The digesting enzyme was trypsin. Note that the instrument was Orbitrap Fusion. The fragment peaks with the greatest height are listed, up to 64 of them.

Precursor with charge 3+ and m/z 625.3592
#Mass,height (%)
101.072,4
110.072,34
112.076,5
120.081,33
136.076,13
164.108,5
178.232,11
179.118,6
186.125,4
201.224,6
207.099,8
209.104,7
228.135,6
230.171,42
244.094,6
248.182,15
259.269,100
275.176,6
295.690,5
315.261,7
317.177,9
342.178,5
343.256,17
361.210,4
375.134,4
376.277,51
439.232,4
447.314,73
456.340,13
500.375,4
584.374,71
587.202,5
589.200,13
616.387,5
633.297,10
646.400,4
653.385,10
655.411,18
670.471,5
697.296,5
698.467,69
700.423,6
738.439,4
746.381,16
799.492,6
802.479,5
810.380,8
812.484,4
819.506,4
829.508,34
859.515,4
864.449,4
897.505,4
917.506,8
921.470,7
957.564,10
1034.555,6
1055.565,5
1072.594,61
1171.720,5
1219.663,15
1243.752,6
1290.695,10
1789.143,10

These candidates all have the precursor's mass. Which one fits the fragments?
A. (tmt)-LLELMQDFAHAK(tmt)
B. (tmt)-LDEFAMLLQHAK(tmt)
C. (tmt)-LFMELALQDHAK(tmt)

The answer is A. Matched b and y ion counts: 14 for A, 5 for B and 5 for C.

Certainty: 99%
Identified fragments: y1+ +K(tmt) at 376.277 | y2+ +A at 447.314 | y3+ +H at 584.374 | y4+ +A at 655.411 | y5+ +F at 802.479 | y6+ +D at 917.506 | b1+ +(tmt)-L at 343.256 | b2+ +L at 456.340 | b4+ +EL at 698.467 | b5+ +M at 829.508 | b6+ +Q at 957.564 | b7+ +D at 1072.594 | b8+ +F at 1219.663 | b9+ +A at 1290.695 | b7-NH3+ at 1055.565 | a1+ at 315.261 | a4+ at 670.471 | AH internal at 209.104 | QD internal at 244.094 | MQD internal at 375.134 | Imm-Q at 101.072 | Imm-H at 110.072 | Imm-F at 120.081 | cleaved tag at 230.171